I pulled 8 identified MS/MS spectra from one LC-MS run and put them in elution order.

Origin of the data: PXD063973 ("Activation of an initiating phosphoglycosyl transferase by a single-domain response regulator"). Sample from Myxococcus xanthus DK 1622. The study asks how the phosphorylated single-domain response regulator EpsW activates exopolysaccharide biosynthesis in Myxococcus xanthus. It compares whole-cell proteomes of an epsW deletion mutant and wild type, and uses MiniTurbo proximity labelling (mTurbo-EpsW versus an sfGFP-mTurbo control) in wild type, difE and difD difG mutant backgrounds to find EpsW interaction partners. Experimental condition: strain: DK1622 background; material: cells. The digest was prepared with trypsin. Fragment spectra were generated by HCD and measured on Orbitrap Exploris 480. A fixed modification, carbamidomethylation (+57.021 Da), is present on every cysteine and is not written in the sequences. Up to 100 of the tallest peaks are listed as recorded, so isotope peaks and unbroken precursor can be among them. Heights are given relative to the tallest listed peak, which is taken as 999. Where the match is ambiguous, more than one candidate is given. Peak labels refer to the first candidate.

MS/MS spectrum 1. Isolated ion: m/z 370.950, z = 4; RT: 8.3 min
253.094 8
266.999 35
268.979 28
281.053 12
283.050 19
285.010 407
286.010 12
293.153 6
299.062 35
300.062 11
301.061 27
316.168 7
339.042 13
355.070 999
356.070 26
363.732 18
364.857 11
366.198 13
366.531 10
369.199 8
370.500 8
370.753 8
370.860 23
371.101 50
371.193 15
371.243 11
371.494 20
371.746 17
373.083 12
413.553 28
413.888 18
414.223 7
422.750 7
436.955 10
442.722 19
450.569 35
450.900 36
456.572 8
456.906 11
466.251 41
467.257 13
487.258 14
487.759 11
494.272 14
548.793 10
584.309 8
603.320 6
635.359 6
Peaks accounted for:
m/z 369.20: y(3) +GHR
m/z 466.25: y(4) +P
m/z 603.32: y(5) +H
m/z 422.75: y(7) 2+ +KI
m/z 548.79: y(9) 2+ +HD
m/z 366.20: y(9) 3+
m/z 584.31: y(10) 2+ +A
m/z 413.55: y(11) 3+ +A
m/z 456.57: y(12) 3+ +E
m/z 366.53: y(9) 3+ 13C
m/z 413.89: y(11) 3+ 13C
m/z 414.22: y(11) 3+ 13C2
m/z 456.91: y(12) 3+ 13C
m/z 467.26: y(4) 13C
Likeliest peptide: LEAAHDKIHPGHR
Probability correct: 0.90
Bonds covered: 8 of 12 | Protein's organism: Myxococcus xanthus | Observed mass: 1479.771 Da

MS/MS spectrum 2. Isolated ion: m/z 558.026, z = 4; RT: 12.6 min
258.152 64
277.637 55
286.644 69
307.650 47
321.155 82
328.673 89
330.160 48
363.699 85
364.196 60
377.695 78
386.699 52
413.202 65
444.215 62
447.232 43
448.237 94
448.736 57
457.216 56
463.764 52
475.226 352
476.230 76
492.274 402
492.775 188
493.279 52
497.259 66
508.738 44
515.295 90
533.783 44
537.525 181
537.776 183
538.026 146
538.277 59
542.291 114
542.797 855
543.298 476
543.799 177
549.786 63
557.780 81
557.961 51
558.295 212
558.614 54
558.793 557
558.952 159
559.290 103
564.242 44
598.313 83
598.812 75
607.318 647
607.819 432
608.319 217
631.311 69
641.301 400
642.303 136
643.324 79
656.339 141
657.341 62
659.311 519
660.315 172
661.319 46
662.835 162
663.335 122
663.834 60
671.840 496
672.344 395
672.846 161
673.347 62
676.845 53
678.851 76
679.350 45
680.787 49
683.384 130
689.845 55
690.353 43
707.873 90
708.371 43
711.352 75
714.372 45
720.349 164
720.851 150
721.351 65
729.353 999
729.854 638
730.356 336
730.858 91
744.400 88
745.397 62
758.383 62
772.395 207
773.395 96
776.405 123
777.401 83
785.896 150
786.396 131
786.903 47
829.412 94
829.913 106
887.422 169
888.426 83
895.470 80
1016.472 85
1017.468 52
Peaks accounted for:
m/z 515.30: y(5)
m/z 258.15: y(5) 2+
m/z 683.38: y(7) +PA
m/z 463.76: y(9) 2+ +SR
m/z 492.27: y(10) 2+ +G
m/z 542.80: y(11) 2+ +T
m/z 607.32: y(12) 2+ +E
m/z 671.84: y(13) 2+ +E
m/z 729.35: y(14) 2+ +D
m/z 785.90: y(15) 2+ +L
m/z 829.41: y(16) 2+ +S
m/z 475.23: b(5)
m/z 286.64: b(6) 2+ +P
m/z 659.31: b(7) +S
m/z 330.16: b(7) 2+
m/z 772.40: b(8) +L
m/z 386.70: b(8) 2+
m/z 887.42: b(9) +D
m/z 444.22: b(9) 2+
m/z 1016.47: b(10) +E
m/z 508.74: b(10) 2+
m/z 598.31: y(12)-H2O 2+
m/z 662.84: y(13)-H2O 2+
m/z 720.35: y(14)-H2O 2+
m/z 457.22: b(5)-H2O
m/z 277.64: b(6)-H2O 2+
m/z 641.30: b(7)-H2O
m/z 321.16: b(7)-H2O 2+
m/z 377.70: b(8)-H2O 2+
m/z 447.23: a(5)
m/z 744.40: a(8)
m/z 413.20: internal PSLD
m/z 476.23: b(5) 13C
m/z 492.78: y(10) 2+ 13C
m/z 493.28: y(10) 2+ 13C2
m/z 543.30: y(11) 2+ 13C
m/z 543.80: y(11) 2+ 13C2
m/z 598.81: y(12)-H2O 2+ 13C
m/z 607.82: y(12) 2+ 13C
m/z 608.32: y(12) 2+ 13C2
m/z 642.30: b(7)-H2O 13C
m/z 660.32: b(7) 13C
m/z 661.32: b(7) 13C2
m/z 663.34: y(13)-H2O 2+ 13C
m/z 663.83: y(13)-H2O 2+ 13C2
m/z 672.34: y(13) 2+ 13C
m/z 672.85: y(13) 2+ 13C2
m/z 673.35: y(13) 2+ 13C3
m/z 720.85: y(14)-H2O 2+ 13C
m/z 721.35: y(14)-H2O 2+ 13C2
m/z 729.85: y(14) 2+ 13C
m/z 730.36: y(14) 2+ 13C2
m/z 730.86: y(14) 2+ 13C3
m/z 745.40: a(8) 13C
m/z 773.40: b(8) 13C
m/z 786.40: y(15) 2+ 13C
m/z 786.90: y(15) 2+ 13C2
m/z 829.91: y(16) 2+ 13C
m/z 888.43: b(9) 13C
m/z 1017.47: b(10) 13C
Likeliest peptide: SRGSSPSLDEETGSRPAPVSGR
Probability correct: 0.99
Bonds covered: 11 of 21 | Protein's organism: Myxococcus xanthus | Observed mass: 2228.075 Da

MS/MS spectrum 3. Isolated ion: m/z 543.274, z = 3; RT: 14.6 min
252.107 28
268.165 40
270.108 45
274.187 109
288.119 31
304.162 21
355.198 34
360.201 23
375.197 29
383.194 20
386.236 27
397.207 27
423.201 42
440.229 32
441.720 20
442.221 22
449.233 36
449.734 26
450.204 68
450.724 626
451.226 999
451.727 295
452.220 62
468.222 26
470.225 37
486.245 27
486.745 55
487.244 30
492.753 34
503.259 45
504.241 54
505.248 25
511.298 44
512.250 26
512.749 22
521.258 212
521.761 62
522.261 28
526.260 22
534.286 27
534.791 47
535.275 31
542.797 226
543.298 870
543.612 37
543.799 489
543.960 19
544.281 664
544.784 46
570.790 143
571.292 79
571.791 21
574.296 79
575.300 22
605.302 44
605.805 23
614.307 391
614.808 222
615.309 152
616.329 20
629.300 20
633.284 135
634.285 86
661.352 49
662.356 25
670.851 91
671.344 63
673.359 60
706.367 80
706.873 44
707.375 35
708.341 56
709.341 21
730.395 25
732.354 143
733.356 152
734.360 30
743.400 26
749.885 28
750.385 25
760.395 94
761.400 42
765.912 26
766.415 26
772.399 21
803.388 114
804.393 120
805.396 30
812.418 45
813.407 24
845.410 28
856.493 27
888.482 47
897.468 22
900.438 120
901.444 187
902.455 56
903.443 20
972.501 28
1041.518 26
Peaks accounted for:
m/z 304.16: y(2) +ER
m/z 503.26: y(4) +AQ
m/z 574.30: y(5) +A
m/z 673.36: y(6) +V
m/z 760.40: y(7) +S
m/z 897.47: y(8) +H
m/z 449.23: y(8) 2+
m/z 492.75: y(9) 2+ +S
m/z 1041.52: y(10) +G
m/z 521.26: y(10) 2+
m/z 570.79: y(11) 2+ +V
m/z 614.31: y(12) 2+ +S
m/z 670.85: y(13) 2+ +L
m/z 706.37: y(14) 2+ +A
m/z 749.89: y(15) 2+ +S
m/z 288.12: b(3) +ESA
m/z 440.23: y(8)-H2O 2+
m/z 512.25: y(10)-H2O 2+
m/z 605.30: y(12)-H2O 2+
m/z 270.11: b(3)-H2O
m/z 383.19: b(4)-H2O
m/z 470.23: b(5)-H2O
m/z 449.73: y(8) 2+ 13C
m/z 512.75: y(10)-H2O 2+ 13C
m/z 521.76: y(10) 2+ 13C
m/z 522.26: y(10) 2+ 13C2
m/z 571.29: y(11) 2+ 13C
m/z 571.79: y(11) 2+ 13C2
m/z 575.30: y(5) 13C
m/z 605.81: y(12)-H2O 2+ 13C
m/z 614.81: y(12) 2+ 13C
m/z 615.31: y(12) 2+ 13C2
m/z 706.87: y(14) 2+ 13C
m/z 707.38: y(14) 2+ 13C2
m/z 750.39: y(15) 2+ 13C
m/z 761.40: y(7) 13C
Likeliest peptide: ESALSVGSHSVAAQER
Probability correct: 0.99
Bonds covered: 13 of 15 | Protein's organism: Myxococcus xanthus | Observed mass: 1626.800 Da
Probable co-eluting peptide: LAPAVEEAER/2 at m/z 542.79, with y(3) 375.20, y(4) 504.24, y(5) 633.28, y(6) 732.35, y(7) 803.39, y(8) 900.44

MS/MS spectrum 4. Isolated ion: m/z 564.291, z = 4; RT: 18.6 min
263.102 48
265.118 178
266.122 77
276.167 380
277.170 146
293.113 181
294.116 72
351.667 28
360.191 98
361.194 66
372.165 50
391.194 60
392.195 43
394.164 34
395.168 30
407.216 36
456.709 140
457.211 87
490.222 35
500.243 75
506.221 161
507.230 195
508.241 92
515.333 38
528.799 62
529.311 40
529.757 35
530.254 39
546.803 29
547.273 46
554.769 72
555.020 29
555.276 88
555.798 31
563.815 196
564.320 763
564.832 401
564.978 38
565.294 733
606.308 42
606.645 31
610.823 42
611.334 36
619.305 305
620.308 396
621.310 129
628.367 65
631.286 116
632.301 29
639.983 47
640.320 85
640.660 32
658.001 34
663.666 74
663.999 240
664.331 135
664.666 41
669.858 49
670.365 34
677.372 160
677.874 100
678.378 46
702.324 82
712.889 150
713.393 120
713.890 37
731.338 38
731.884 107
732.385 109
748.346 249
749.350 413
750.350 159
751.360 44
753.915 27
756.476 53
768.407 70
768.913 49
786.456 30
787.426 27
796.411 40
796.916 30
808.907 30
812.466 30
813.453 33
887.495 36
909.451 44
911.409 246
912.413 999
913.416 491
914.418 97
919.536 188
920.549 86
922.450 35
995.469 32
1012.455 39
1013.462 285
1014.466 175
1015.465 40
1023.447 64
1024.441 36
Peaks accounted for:
m/z 628.37: y(6)
m/z 677.37: y(14) 2+
m/z 712.89: y(15) 2+ +A
m/z 500.24: b(6)
m/z 631.29: b(7) +M
m/z 702.32: b(8) +A
m/z 351.67: b(8) 2+
m/z 508.24: b(12) 2+
m/z 611.33: y(6)-NH3
m/z 768.41: y(16)-NH3 2+
m/z 748.35: b(17)-H2O 2+
m/z 677.87: y(14) 2+ 13C
m/z 678.38: y(14) 2+ 13C2
m/z 713.39: y(15) 2+ 13C
m/z 713.89: y(15) 2+ 13C2
m/z 768.91: y(16)-NH3 2+ 13C
Likeliest peptide: GGGKAEMAQAGGPDASKLPAALEK
Probability correct: 0.90
Bonds covered: 7 of 23 | Protein's organism: Myxococcus xanthus | Observed mass: 2253.135 Da
Probable co-eluting peptide: LTYELDDTR/2 at m/z 563.27, with y(2) 276.17, y(3) 391.19, y(4) 506.22, y(5) 619.31, y(7) 911.41, y(8) 1012.46

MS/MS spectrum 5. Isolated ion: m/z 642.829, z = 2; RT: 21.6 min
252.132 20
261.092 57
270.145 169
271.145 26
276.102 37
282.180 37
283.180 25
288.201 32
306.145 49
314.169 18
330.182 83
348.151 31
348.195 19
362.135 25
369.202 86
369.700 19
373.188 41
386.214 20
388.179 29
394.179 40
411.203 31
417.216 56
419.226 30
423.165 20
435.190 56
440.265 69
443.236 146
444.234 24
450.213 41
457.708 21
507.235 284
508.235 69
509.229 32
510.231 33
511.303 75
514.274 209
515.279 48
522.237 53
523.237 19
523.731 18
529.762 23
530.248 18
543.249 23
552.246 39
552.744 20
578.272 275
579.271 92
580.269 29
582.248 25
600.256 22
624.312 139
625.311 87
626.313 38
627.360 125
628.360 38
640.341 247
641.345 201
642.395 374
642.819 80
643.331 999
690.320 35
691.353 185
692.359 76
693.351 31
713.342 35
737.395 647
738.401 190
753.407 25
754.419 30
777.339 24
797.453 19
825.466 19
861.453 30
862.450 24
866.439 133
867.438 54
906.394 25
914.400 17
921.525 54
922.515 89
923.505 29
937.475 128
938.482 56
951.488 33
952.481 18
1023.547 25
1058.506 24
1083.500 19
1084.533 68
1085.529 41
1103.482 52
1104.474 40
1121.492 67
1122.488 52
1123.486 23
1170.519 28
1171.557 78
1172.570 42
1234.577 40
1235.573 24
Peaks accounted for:
m/z 440.27: y(4)
m/z 511.30: y(5) +A
m/z 640.34: y(6) +E
m/z 737.40: y(7) +P
m/z 369.20: y(7) 2+
m/z 866.44: y(8) +E
m/z 937.48: y(9) +A
m/z 1084.53: y(10) +F
m/z 1171.56: y(11) +S
m/z 348.20: b(3) +ISF
m/z 419.23: b(4) +A
m/z 330.18: b(3)-H2O
m/z 306.15: internal SFA
m/z 435.19: internal SFAE
m/z 369.70: y(7) 2+ 13C
m/z 641.35: y(6) 13C
m/z 738.40: y(7) 13C
m/z 867.44: y(8) 13C
m/z 938.48: y(9) 13C
m/z 1085.53: y(10) 13C
m/z 1172.57: y(11) 13C
Likeliest peptide: ISFAEPEAPAPR
Probability correct: 0.90
Bonds covered: 8 of 11 | Protein's organism: Myxococcus xanthus | Observed mass: 1283.643 Da

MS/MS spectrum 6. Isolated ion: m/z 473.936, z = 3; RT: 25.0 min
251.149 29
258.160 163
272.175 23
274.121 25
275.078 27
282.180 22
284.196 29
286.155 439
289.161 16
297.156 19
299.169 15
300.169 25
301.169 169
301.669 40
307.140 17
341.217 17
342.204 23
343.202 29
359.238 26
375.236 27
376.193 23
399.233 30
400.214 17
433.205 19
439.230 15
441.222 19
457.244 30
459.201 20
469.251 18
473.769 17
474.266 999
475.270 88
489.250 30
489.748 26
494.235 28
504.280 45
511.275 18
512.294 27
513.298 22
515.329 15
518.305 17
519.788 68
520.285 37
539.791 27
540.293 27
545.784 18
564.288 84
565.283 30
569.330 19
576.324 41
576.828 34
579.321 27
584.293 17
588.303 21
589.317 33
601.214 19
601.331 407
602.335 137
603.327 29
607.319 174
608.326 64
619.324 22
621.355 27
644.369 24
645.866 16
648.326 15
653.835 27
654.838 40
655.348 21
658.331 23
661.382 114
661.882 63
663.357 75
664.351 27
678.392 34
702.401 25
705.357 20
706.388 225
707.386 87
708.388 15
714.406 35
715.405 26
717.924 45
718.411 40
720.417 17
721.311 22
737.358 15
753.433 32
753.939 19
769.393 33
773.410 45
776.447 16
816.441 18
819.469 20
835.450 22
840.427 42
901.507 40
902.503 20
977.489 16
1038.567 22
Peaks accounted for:
m/z 375.24: y(3) +SLR
m/z 504.28: y(4) +E
m/z 601.33: y(5) +P
m/z 301.17: y(5) 2+
m/z 714.41: y(6) +I
m/z 494.24: b(5)
m/z 607.32: b(6) +L
m/z 706.39: b(7) +V
m/z 819.47: b(8) +I
m/z 584.29: y(5)-NH3
m/z 1038.57: y(9)-NH3
m/z 519.79: y(9)-NH3 2+
m/z 589.32: b(6)-H2O
m/z 579.32: a(6)
m/z 678.39: a(7)
m/z 342.20: internal ELV
m/z 301.67: y(5) 2+ 13C
m/z 602.34: y(5) 13C
m/z 608.33: b(6) 13C
m/z 707.39: b(7) 13C
m/z 708.39: b(7) 13C2
m/z 715.41: y(6) 13C
Likeliest peptide: VHGAELVIPESLR
Probability correct: 0.99
Bonds covered: 6 of 12 | Protein's organism: Myxococcus xanthus | Observed mass: 1418.786 Da

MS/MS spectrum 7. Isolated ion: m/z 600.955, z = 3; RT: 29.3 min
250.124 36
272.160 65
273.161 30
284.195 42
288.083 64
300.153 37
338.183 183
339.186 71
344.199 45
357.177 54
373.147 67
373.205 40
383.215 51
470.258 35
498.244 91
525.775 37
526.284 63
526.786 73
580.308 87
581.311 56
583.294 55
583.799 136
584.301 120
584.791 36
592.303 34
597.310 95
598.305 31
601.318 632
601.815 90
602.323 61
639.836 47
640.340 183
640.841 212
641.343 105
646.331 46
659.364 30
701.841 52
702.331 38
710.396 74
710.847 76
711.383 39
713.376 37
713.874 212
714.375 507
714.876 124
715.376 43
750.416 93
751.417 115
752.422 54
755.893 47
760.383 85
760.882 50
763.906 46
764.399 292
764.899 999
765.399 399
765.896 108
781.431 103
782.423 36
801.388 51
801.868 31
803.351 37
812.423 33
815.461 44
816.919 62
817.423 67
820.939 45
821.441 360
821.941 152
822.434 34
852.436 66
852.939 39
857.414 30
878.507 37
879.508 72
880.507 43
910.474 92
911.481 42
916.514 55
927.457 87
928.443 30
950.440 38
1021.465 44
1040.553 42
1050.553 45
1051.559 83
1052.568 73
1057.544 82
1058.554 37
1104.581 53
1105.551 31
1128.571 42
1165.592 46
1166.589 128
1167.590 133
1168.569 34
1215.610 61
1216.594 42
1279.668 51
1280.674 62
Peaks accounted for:
m/z 383.22: y(3) +AHR
m/z 498.24: y(4) +D
m/z 597.31: y(5) +V
m/z 710.40: y(6) +L
m/z 781.43: y(7) +A
m/z 910.47: y(8) +E
m/z 1057.54: y(9) +F
m/z 1128.57: y(10) +A
m/z 1215.61: y(11) +S
m/z 801.39: y(15) 2+
m/z 764.40: y(7)-NH3
m/z 911.48: y(8) 13C
m/z 1058.55: y(9) 13C
Likeliest peptide: AQDGDVSAFEALVDAHR
Probability correct: 0.90
Bonds covered: 10 of 16 | Protein's organism: Myxococcus xanthus | Observed mass: 1799.843 Da
Probable co-eluting peptide: SAITFIDGDKGILEYR/3 at m/z 599.98, with b(3) 272.16, y(2) 338.18, y(4) 580.31, y(6) 750.42, y(7) 878.51, y(9) 1050.55, b(11) 1105.55, y(10) 1165.59

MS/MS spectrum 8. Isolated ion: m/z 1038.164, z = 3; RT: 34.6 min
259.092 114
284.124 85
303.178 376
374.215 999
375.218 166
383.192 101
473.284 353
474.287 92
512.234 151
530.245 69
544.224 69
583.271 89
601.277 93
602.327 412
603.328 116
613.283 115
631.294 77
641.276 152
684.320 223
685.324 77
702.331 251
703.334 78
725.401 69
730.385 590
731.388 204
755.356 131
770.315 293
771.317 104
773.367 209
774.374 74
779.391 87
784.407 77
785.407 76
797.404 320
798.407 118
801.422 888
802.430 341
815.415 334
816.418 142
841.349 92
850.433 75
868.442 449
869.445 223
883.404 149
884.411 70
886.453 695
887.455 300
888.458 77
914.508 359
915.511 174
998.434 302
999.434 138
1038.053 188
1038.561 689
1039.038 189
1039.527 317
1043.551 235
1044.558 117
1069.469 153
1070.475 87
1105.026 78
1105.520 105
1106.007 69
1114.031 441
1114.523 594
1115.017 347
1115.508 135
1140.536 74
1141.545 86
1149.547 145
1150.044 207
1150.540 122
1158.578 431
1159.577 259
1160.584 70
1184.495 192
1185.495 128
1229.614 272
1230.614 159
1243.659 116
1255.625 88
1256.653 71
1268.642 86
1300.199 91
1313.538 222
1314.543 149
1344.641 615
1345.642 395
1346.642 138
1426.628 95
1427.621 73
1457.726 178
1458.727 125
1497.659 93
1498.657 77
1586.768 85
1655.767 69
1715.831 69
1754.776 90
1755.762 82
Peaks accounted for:
m/z 303.18: y(2) +QR
m/z 374.22: y(3) +A
m/z 473.28: y(4) +V
m/z 602.33: y(5) +E
m/z 730.39: y(6) +Q
m/z 801.42: y(7) +A
m/z 914.51: y(8) +L
m/z 1043.55: y(9) +E
m/z 1158.58: y(10) +D
m/z 1229.61: y(11) +A
m/z 1344.64: y(12) +D
m/z 1457.73: y(13) +I
m/z 1586.77: y(14) +E
m/z 1114.03: y(20) 2+
m/z 1149.55: y(21) 2+ +A
m/z 702.33: b(7)
m/z 815.42: b(8) +L
m/z 886.45: b(9) +A
m/z 1268.64: b(13)
m/z 1655.77: b(16) +EEE
m/z 1141.55: y(10)-NH3
m/z 1105.03: y(20)-H2O 2+
m/z 1140.54: y(21)-H2O 2+
m/z 583.27: b(6)-H2O
m/z 684.32: b(7)-H2O
m/z 797.40: b(8)-H2O
m/z 868.44: b(9)-H2O
m/z 259.09: internal EE
m/z 284.12: internal PEG
m/z 383.19: internal PEGV
m/z 512.23: internal PEGVE
m/z 641.28: internal PEGVEE
m/z 375.22: y(3) 13C
m/z 474.29: y(4) 13C
m/z 603.33: y(5) 13C
m/z 685.32: b(7)-H2O 13C
m/z 703.33: b(7) 13C
m/z 731.39: y(6) 13C
m/z 798.41: b(8)-H2O 13C
m/z 802.43: y(7) 13C
m/z 816.42: b(8) 13C
m/z 869.45: b(9)-H2O 13C
m/z 887.46: b(9) 13C
m/z 888.46: b(9) 13C2
m/z 915.51: y(8) 13C
m/z 1044.56: y(9) 13C
m/z 1105.52: y(20)-H2O 2+ 13C
m/z 1114.52: y(20) 2+ 13C
m/z 1115.02: y(20) 2+ 13C2
m/z 1150.04: y(21) 2+ 13C
m/z 1150.54: y(21) 2+ 13C2
m/z 1159.58: y(10) 13C
m/z 1160.58: y(10) 13C2
m/z 1230.61: y(11) 13C
m/z 1345.64: y(12) 13C
m/z 1346.64: y(12) 13C2
m/z 1458.73: y(13) 13C
Likeliest peptide: ALATEDTLAPEGVEEEIDADELAQEVAQR
Probability correct: 0.99
Bonds covered: 17 of 28 | Protein's organism: Myxococcus xanthus | Observed mass: 3111.470 Da